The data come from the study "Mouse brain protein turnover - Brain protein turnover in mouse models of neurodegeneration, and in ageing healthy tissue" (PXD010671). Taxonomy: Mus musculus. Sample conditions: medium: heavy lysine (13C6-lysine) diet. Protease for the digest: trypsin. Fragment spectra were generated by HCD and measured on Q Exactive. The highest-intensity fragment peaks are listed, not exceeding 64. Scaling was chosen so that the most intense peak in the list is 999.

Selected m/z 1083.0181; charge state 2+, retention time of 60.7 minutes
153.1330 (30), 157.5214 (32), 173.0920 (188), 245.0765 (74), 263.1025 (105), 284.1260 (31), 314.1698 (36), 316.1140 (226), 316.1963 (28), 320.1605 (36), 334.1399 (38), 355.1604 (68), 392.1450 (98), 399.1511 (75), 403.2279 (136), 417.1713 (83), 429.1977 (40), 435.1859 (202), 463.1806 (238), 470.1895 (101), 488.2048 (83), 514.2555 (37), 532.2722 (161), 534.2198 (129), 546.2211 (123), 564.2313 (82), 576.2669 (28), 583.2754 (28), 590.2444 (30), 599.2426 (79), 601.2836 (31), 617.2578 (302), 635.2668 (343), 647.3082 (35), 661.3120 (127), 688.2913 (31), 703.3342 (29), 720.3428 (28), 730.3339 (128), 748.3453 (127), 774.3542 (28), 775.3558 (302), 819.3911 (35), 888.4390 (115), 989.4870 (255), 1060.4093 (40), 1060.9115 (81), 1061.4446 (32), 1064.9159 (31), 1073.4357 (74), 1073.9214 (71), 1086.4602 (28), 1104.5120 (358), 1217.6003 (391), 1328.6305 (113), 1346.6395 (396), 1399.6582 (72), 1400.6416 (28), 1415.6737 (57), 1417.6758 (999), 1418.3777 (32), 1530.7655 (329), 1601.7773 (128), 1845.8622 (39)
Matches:
* TAFDEAIAELDTLNEESYK(+6.02): 0.99
Mods: a heavy SILAC label on K19
Formula: C88[13C]6H143N21O37
Calculated monoisotopic mass: 2164.0155 Da
Explained intensity: 81%
Bonds covered: 17 of 18
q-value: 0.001
From protein: 14-3-3 protein beta/alpha (Ywhab, Q9CQV8)
Residues: 196-214
Protein's organism: Mus musculus
Precursor neutral mass: 2164.022 Da
Residues whose order the peaks leave open: T1-A2
Assigned peaks: y12 = 1417.6758, y11 = 1346.6395, y10 = 1217.6003, y9 = 1104.5120, b6 = 635.2668, y13 = 1530.7655, b6-H2O = 617.2578, y6 = 775.3558, y8 = 989.4870, internal AFDE = 463.1806, internal DEA = 316.1140, b4 = 435.1859, b2 = 173.0920, y4 = 532.2722, y3 = 403.2279, b7-H2O = 730.3339, y5 = 661.3120, b7 = 748.3453, b5-H2O = 546.2211, y7 = 888.4390, y11-H2O = 1328.6305, internal FD = 263.1025, internal FDE = 392.1450, b5 = 564.2313, internal DE = 245.0765, y12-H2O = 1399.6582, internal DEAI = 429.1977, y16 = 1845.8622, internal AFD = 334.1399, y4-H2O = 514.2555, b3 = 320.1605, internal EAI = 314.1698, b8 = 819.3911, y1 = 153.1330, y12-NH3 = 1400.6416, y2 = 316.1963